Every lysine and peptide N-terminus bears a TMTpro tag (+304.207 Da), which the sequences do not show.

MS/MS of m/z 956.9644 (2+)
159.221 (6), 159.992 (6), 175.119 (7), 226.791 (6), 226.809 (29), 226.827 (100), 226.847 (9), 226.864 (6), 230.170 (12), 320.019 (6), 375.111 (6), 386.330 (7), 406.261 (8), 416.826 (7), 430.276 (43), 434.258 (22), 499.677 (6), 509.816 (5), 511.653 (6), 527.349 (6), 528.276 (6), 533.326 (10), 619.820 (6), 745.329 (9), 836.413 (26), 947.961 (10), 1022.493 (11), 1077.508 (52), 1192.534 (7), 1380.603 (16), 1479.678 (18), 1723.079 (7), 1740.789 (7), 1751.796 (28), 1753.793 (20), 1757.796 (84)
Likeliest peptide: EVGMDWMSQDLAAR (99%)
Modified residues: only the fixed ones
Theoretical neutral mass: 1911.9144 Da
Mass error: -0.1 ppm
Matched intensity: 38%
Assigned peaks: 175.119 [y1], 430.276 [y4], 1077.508 [y9], 1192.534 [y10], 1380.603 [y12], 1479.678 [y13], 434.258 [b1], 533.326 [b2], 836.413 [b5], 1022.493 [b6], 528.276 [y5-NH3], 406.261 [a1], 947.961 [prec-H2O^2+]

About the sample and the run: The protein sample was treated with trypsin for digestion. Instrument used: Orbitrap Fusion Lumos.